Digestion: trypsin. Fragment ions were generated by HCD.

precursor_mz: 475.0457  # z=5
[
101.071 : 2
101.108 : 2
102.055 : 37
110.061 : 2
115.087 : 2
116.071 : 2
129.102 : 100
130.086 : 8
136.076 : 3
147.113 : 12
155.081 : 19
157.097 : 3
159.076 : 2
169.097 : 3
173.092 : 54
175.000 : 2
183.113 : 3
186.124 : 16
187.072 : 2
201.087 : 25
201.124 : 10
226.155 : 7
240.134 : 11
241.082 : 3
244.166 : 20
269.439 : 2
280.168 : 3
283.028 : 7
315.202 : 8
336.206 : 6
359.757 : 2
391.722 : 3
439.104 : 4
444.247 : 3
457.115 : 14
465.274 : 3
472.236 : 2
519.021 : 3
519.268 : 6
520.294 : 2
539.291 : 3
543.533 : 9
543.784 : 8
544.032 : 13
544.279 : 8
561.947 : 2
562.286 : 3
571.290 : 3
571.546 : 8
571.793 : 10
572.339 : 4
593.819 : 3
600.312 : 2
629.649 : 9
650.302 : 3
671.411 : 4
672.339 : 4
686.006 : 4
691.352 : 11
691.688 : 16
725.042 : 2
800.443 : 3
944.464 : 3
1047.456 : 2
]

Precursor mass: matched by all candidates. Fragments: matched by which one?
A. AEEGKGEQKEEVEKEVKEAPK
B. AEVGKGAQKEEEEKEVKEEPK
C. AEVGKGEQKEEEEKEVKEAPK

C fits best.

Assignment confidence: confident, 99%
Explained peaks:
y1-H2O 129.102
a2 173.092
imm. E 102.055
b2 201.087
y2 244.166
y18³⁺+i 691.688
y1 147.113
y18³⁺ 691.352
y16³⁺ 629.649
y1-NH3 130.086
y3 315.202
y2-H2O 226.155
y6²⁺ 336.206
y5 572.339
y17³⁺ 672.339
y6 671.411
y7-H2O²⁺ 391.722
y7 800.443
y4 444.247
y10²⁺ 593.819
y9-H2O²⁺ 520.294
imm. K 101.108
imm. Q 101.071